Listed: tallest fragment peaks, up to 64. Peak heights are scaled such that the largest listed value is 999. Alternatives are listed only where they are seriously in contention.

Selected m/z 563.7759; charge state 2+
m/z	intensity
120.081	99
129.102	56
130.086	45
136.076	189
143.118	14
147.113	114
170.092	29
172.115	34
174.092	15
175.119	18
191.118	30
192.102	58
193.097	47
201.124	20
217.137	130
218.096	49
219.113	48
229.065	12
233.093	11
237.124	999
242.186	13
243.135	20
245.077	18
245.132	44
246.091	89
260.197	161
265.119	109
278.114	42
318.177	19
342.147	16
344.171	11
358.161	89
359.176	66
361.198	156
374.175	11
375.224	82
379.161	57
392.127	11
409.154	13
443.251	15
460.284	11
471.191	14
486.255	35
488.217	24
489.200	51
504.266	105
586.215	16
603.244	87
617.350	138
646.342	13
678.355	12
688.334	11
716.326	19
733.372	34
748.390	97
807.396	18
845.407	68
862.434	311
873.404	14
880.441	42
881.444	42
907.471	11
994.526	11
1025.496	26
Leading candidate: TYNMLEDIK
ID confidence: secure
Mods: none
Molecular formula: C49H79N11O17S
Mass error: -0.3 ppm
Matched intensity: 76%
Bonds covered: 8 of 8
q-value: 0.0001
Source protein: Citrate synthase (GQ588_13430, A0A857DME7)
Order not fixed by the main ion series: none
Assignments: 129.102 y1-H2O | 130.086 y1-NH3 | 136.076 Imm-Y | 147.113 y1 | 217.137 int ML-CO | 218.096 int NM-CO | 237.124 a2 | 242.186 y2-H2O | 243.135 int LE | 245.077 int ED | 245.132 int ML | 246.091 int NM | 260.197 y2 | 265.119 b2 | 278.114 int YN | 358.161 int LED | 359.176 int NML | 374.175 int MLE | 375.224 y3 | 379.161 b3 | 409.154 int YNM | 486.255 y4-H2O | 488.217 int NMLE | 489.200 int MLED | 504.266 y4 | 617.350 y5 | 748.390 y6 | 845.407 y7-NH3 | 862.434 y7 | 1025.496 y8

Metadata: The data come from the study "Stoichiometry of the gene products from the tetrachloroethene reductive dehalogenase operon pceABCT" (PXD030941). Sample from Dehalobacter restrictus. Digest: trypsin. MS/MS on Orbitrap Exploris 480, fragmentation by HCD.